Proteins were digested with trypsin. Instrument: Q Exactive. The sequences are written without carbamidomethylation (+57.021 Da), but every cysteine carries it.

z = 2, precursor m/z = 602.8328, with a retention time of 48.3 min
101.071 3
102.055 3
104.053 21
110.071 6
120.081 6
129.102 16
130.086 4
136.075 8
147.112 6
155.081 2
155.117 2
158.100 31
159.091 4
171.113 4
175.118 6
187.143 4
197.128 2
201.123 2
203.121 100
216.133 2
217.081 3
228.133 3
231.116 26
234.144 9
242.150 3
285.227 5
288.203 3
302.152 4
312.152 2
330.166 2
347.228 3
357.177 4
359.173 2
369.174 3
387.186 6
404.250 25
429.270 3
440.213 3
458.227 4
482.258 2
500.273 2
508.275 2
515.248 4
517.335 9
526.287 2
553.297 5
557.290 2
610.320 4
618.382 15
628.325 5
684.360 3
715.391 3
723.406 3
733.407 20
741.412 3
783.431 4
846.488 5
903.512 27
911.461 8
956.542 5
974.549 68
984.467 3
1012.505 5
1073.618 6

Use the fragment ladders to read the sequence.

With m/z 602.8328 and charge 2+, the precursor has a neutral mass of 1203.651 Da.

y series from the C-terminal end, starting value H2O + H+ (19.018):
y1 147.112: +128.094 = K
y2 234.144: +87.032 = S
y3 347.228: +113.084 = L/I
y4 404.250: +57.022 = G
y5 517.335: +113.085 = L/I
y6 618.382: +101.047 = T
y7 733.407: +115.025 = D
y8 846.488: +113.081 = L/I
y9 903.512: +57.024 = G
y10 974.549: +71.037 = A
y11 1073.618: +99.069 = V
Delta mass, final y ion to intact peptide (MH+): 131.04 = M

b series from the N-terminal end, starting value H+ (1.007):
b2 231.116: +230.109 = a gap, perhaps E + T, or M + V
b3 302.152: +71.036 = A
b4 359.173: +57.021 = G

Assigned peptide MVAGLDTIGLSK, theoretical mass 1203.653 Da. Telling L from I takes more than these masses.

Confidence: 99%
Explained peaks: 104.053 is Imm-M | 129.102 is y1-H2O | 130.086 is y1-NH3 | 147.112 is y1 | 171.113 is VA internal | 201.123 is LS internal | 203.121 is a2 | 216.133 is y2-H2O | 217.081 is DT internal | 228.133 is VAG internal | 231.116 is b2 | 234.144 is y2 | 242.150 is AGL internal | 302.152 is b3 | 312.152 is LDT-H2O internal | 330.166 is LDT internal | 347.228 is y3 | 357.177 is AGLD internal | 359.173 is b4 | 387.186 is GLDT internal | 404.250 is y4 | 517.335 is y5 | 618.382 is y6 | 715.391 is y7-H2O | 733.407 is y7 | 846.488 is y8 | 903.512 is y9 | 956.542 is y10-H2O | 974.549 is y10 | 1073.618 is y11